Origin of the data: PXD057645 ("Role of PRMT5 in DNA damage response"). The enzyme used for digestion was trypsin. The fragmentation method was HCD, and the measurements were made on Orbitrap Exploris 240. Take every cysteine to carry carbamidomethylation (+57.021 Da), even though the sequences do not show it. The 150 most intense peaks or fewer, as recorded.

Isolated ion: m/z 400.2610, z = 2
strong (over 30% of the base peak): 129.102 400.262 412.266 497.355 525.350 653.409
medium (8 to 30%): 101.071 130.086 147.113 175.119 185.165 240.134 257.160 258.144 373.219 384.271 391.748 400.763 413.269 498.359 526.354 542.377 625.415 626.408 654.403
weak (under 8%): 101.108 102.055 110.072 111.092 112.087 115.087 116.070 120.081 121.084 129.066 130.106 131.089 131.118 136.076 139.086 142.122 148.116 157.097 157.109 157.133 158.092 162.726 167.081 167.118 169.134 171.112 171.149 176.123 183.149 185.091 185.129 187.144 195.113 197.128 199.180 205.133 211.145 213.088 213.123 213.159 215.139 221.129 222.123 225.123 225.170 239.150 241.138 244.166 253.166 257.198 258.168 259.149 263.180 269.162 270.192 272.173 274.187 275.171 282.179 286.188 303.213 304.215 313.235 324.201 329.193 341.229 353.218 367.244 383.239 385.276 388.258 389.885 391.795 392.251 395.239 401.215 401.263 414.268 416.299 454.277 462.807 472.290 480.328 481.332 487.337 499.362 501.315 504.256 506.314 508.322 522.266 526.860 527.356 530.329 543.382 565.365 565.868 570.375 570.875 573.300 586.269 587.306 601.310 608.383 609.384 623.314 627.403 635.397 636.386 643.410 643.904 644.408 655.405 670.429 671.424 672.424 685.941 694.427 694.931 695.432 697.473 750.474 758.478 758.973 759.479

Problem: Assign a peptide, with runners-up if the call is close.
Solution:
1. RLAALQK - 0.99

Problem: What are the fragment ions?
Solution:
129.102: y(1)-H2O
525.350: b(5)
412.266: b(4)
400.262: parent^2+
497.355: a(5)
653.409: b(6)
147.113: y(1)
130.086: y(1)-NH3
101.071: immonium Q
400.763: parent^2+ iso1
526.354: b(5) iso1
258.144: y(2)-NH3
625.415: a(6)
498.359: a(5) iso1
391.748: parent-NH3^2+
413.269: b(4) iso1
384.271: a(4)
257.160: y(2)-H2O
392.251: parent-NH3^2+ iso1
130.106: y(1)-H2O iso1
395.239: b(4)-NH3
341.229: b(3)
508.322: b(5)-NH3
112.087: immonium R-NH3
101.108: immonium K
527.356: b(5) iso2
275.171: y(2)
263.180: b(5)^2+
499.362: a(5) iso2
401.263: parent^2+ iso2
253.166: b(2)-NH3
259.149: y(2)-NH3 iso1
530.329: y(5)
636.386: b(6)-NH3
148.116: y(1) iso1
324.201: b(3)-NH3
385.276: a(4) iso1
643.410: y(6)
131.089: y(1)-NH3 iso1
270.192: b(2)
635.397: b(6)-H2O
388.258: y(3)
313.235: a(3)

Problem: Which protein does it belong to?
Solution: Cell division cycle 5-like protein (CDC5L, Q99459), residues 181 to 187.

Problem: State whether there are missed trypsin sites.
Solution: 1, namely after R1.